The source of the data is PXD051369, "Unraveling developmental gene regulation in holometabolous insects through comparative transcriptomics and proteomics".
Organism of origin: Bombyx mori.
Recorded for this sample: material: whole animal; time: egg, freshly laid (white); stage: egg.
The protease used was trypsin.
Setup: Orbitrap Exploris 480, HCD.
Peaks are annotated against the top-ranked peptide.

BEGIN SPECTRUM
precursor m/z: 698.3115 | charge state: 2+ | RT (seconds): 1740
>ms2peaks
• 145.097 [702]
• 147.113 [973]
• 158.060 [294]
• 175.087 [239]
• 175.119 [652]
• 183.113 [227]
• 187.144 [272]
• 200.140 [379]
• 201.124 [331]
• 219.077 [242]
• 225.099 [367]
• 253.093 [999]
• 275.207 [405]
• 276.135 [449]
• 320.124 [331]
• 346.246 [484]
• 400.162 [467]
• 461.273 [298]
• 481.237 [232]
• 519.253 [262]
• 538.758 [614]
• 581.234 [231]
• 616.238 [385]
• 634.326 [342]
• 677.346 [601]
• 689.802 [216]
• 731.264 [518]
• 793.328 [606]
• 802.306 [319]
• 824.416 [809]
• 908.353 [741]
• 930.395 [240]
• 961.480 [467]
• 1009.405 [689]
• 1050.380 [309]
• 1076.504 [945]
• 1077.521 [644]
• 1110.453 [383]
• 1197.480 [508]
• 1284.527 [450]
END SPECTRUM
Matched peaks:
mz,ion
147.113,y1
275.207,y2
320.124,b2
346.246,y3
400.162,internal-DHF
461.273,y4
481.237,y8²⁺
538.758,y9²⁺
677.346,y6
689.802,p-NH3²⁺
802.306,b6-H2O
824.416,y7
961.480,y8
1050.380,b8
1076.504,y9
Assignment: TW(diox)DHFTDDAKK (very likely, 90%)
Mods: dioxidation on W2; Calculated mass: 1394.6103 Da; Share of listed intensity explained: 40%; Bond coverage: 8 of 10; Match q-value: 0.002; Order taken from the database: T1-W2, T6-D7